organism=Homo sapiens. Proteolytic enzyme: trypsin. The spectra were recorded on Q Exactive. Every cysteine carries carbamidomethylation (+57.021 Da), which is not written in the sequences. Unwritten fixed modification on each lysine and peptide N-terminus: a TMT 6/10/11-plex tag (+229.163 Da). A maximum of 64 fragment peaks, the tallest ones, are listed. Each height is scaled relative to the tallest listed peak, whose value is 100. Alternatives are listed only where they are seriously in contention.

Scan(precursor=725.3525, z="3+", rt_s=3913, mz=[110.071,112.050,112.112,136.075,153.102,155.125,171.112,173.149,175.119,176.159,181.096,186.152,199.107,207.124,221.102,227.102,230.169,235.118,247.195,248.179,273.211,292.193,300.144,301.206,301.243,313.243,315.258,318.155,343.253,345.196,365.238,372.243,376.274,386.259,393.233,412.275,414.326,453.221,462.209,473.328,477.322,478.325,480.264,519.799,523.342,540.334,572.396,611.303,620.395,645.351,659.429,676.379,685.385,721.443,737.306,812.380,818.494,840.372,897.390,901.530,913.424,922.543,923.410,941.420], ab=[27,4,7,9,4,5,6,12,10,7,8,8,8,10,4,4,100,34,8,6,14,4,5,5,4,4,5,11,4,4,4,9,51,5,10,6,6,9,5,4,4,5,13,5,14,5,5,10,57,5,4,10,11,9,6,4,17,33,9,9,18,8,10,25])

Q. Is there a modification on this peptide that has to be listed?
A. Yep: phosphorylation on T9.

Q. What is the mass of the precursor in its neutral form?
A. 2173.036 Da, calculated as (m/z − 1.00728) × 3.

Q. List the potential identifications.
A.
#1 YSMDNTPHT[Phospho]PTPFK 0.99

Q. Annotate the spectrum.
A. 110.07 = Imm-H, 136.08 = Imm-Y, 171.11 = internal-TP-CO, 181.10 = internal-TP-H2O, 199.11 = internal-TP, 207.12 = internal-PH-CO, 230.17 = tag ion, 235.12 = internal-PH, 365.24 = a1, 376.27 = y1, 393.23 = b1, 480.26 = b2, 519.80 = y7-H3PO4++, 523.34 = y2, 611.30 = b3, 620.40 = y3, 721.44 = y4, 812.38 = a5, 818.49 = y5, 840.37 = b5, 901.53 = y6-H3PO4, 913.42 = a6, 923.41 = b6-H2O, 941.42 = b6

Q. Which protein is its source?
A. Myb-related protein B (MYBL2, P10244), residues 510 to 523.

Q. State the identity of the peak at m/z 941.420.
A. m/z 941.420 is b6: the first 6 residues (YSMDNT), charge 1+.

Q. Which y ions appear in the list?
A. y1, y2, y3, y4 and y5.

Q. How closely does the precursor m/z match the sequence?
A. m/z (calc) = 725.3513; error = +1.6 ppm.